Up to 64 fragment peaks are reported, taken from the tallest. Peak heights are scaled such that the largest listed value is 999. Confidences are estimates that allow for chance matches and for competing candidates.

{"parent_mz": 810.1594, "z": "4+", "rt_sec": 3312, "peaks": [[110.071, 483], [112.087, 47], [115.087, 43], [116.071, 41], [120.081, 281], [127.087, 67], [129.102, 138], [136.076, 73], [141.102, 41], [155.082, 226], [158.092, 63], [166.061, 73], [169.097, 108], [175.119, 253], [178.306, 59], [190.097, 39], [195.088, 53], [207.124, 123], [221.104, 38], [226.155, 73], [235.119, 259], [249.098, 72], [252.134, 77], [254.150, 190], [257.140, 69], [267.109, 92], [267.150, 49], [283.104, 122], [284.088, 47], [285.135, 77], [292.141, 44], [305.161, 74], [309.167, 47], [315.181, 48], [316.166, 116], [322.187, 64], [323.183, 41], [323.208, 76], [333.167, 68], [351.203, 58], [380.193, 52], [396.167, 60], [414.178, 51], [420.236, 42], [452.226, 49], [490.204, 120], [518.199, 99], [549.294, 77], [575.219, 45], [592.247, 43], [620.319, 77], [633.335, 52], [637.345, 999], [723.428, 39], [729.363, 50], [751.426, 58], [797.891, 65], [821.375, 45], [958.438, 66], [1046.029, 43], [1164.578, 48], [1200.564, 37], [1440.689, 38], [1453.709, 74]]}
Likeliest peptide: QGDPHGKFALPPGVLEHFETATRDPAFFR, uncertain
Observed mass: 3236.608 Da
Interpreted peaks: 110.071 [immonium H]; 112.087 [immonium R-NH3]; 120.081 [immonium F]; 127.087 [int(PG-CO)]; 141.102 [int(PA-CO)]; 155.082 [int(PG)]; 158.092 [a2+]; 169.097 [int(PA)]; 175.119 [y1+]; 195.088 [int(HG)]; 207.124 [int(PH-CO)]; 235.119 [int(PH)]; 249.098 [int(EH-H2O)]; 252.134 [int(PPG)]; 254.150 [int(PGV)]; 257.140 [int(HF-CO)]; 267.109 [int(EH)]; 283.104 [b3-H2O+]; 284.088 [b3-NH3+]; 285.135 [int(HF)]; 292.141 [int(PHG)]; 305.161 [y2-NH3+]; 316.166 [int(PAF)]; 322.187 [y2+]; 323.183 [int(HGK)]; 351.203 [int(PPGV)]; 380.193 [int(LEH)]; 396.167 [int(EHF-H2O)]; 414.178 [int(EHF)]; 420.236 [int(PHGK)]; 452.226 [y3-NH3+]; 518.199 [b5-NH3+]; 575.219 [b6-NH3+]; 592.247 [b6+]; 620.319 [y5-NH3+]; 633.335 [int(PGVLEH)]; 637.345 [y5+]; 729.363 [y12++]; 797.891 [y13++]; 1164.578 [y10-NH3+]; 1440.689 [y12-NH3+]

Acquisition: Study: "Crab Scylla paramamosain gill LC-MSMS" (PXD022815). Derived from Scylla paramamosain. The digest was prepared with trypsin. The instrument was Orbitrap Fusion Lumos, and the fragmentation method was HCD.